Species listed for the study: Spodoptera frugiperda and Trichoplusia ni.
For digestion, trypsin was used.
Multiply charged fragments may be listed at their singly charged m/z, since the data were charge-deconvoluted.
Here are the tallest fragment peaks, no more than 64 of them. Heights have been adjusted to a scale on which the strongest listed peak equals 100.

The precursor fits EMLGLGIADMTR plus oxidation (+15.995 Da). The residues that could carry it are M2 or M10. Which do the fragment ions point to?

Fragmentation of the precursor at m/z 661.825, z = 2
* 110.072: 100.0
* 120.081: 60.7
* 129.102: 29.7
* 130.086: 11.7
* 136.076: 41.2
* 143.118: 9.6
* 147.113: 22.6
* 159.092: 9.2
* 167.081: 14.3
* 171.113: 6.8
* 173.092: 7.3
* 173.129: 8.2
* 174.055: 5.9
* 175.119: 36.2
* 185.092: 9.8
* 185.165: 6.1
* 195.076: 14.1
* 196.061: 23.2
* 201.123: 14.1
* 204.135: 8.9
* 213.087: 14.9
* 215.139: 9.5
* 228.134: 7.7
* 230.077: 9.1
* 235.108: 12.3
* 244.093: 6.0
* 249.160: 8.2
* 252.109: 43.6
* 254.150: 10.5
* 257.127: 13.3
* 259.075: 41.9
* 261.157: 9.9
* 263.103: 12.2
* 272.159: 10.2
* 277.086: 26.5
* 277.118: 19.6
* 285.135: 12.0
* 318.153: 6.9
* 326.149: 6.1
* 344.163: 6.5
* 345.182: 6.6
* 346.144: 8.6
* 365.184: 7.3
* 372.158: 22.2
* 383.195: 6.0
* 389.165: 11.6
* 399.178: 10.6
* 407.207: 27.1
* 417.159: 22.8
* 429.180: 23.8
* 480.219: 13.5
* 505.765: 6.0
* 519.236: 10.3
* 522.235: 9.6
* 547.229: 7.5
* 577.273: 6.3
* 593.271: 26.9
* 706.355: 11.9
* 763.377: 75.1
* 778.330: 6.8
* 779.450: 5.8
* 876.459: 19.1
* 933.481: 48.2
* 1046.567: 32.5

The location is M2: EM[+15.9949]LGLGIADMTR. For y7 at 763.377, y9 at 933.481 and y10 at 1046.567, M2 gives a match and placement on M10 gives none.

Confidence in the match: 99%
Fragment assignments: [(175.119, "y1"), (213.087, "b2-CH4SO"), (228.134, "int(GLG)"), (259.075, "b2-H2O"), (277.086, "b2"), (372.158, "b3-H2O"), (383.195, "b4-CH4SO"), (407.207, "y3"), (429.180, "b4-H2O"), (522.235, "y4"), (593.271, "y5"), (706.355, "y6"), (763.377, "y7"), (876.459, "y8"), (933.481, "y9"), (1046.567, "y10")]